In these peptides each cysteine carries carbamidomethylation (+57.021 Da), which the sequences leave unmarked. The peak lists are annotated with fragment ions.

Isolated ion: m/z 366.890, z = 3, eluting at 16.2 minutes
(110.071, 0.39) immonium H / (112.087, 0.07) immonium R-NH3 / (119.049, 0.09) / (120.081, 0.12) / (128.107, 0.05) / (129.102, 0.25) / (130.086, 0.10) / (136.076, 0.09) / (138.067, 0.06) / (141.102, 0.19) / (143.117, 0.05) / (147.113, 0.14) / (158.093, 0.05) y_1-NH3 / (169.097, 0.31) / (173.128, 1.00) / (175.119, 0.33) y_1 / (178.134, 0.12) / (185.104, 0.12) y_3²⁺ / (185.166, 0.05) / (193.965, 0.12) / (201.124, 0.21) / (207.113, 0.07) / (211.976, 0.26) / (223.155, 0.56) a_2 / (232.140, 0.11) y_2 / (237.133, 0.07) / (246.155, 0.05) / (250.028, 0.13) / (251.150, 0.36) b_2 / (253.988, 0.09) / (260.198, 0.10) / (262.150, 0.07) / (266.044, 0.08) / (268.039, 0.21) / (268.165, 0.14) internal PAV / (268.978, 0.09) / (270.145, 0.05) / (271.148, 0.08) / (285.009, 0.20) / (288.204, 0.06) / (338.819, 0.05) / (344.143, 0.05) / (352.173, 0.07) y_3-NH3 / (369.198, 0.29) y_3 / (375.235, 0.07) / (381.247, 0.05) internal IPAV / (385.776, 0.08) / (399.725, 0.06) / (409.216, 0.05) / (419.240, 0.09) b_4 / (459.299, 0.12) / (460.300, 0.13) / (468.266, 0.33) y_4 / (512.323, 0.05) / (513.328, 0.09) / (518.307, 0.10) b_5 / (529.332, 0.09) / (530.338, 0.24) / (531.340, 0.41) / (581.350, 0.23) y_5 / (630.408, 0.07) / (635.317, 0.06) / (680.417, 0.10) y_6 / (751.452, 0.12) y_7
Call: HIPAVIVHGR (prob. 99%)
Modified residues: none
Monoisotopic mass: 1097.6458 Da
Bonds covered: 8 of 9
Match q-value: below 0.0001
Precursor neutral mass: 1097.648 Da
Order not fixed by the main ion series: H1-I2

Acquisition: Cleaved with trypsin. Acquired on Q Exactive with HCD.